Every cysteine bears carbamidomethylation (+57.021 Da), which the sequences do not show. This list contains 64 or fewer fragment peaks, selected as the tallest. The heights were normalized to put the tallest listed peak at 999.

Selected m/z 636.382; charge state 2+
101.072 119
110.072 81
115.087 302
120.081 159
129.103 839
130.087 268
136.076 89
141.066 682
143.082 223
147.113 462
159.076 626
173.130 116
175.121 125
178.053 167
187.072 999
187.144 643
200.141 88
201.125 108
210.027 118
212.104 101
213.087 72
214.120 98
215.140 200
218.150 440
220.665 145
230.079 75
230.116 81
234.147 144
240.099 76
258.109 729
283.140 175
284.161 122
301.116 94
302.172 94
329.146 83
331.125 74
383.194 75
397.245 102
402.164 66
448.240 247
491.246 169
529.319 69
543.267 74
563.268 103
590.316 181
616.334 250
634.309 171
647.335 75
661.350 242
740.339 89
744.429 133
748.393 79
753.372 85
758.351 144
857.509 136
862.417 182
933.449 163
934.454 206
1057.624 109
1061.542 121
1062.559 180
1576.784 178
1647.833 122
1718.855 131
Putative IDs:
1. TLSIIKPDAVSK 0.99
Monoisotopic mass: 1270.7497 Da | Intensity explained: 28% | Backbone bonds with an ion: 7 of 11 | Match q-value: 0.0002 | Neutral mass: 1270.749 Da | Residues whose order the peaks leave open: T1-L2, P7-V10
Peaks accounted for: y1-H2O 129.10, y1-NH3 130.09, y1 147.11, a2 187.14, b2 215.14, y2 234.15, b3-H2O 284.16, b3 302.17, int. PDAV 383.19, b4-H2O 397.25, y10^2+ 529.32, y6 616.33, y7 744.43, y8 857.51, y10 1057.62

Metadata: Digestion protease: trypsin. Acquisition instrument: Orbitrap Fusion. The peak lists were processed by MaxQuant, which moves fragments of known charge to their 1+ m/z.